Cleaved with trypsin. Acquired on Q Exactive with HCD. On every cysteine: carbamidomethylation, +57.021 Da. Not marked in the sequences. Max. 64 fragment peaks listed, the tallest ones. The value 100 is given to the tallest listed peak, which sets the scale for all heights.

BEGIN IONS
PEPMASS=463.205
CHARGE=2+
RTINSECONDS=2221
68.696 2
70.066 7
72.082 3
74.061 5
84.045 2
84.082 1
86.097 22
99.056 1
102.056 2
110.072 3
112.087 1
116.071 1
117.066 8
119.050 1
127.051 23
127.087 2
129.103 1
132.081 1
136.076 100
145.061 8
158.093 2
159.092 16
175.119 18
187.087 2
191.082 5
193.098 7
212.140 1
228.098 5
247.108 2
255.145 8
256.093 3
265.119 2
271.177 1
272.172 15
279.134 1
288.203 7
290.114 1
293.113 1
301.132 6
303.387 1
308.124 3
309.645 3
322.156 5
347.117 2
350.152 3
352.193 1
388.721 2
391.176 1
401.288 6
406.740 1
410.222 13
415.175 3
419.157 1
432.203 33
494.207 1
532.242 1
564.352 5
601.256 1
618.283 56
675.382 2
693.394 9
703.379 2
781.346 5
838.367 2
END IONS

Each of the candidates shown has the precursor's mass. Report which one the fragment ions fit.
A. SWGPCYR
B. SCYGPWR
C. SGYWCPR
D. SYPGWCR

SGYWCPR (C). For the b and y ions, the match counts are 2 for A, 2 for B, 11 for C and 2 for D.

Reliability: 99%
Peak identities:
70.07,P immonium
112.09,R-17 immonium
117.07,a2
127.05,b2-18
136.08,Y immonium
145.06,b2
158.09,y1-17
159.09,W immonium
175.12,y1
255.15,y2-17
272.17,y2
290.11,b3-18
301.13,y4-17(2+)
308.12,b3
309.65,y4(2+)
322.16,internal-YW-28
347.12,internal-WC
350.15,internal-YW
391.18,y5(2+)
415.18,y3-17
432.20,y3
494.21,b4
601.26,y4-17
618.28,y4
781.35,y5
838.37,y6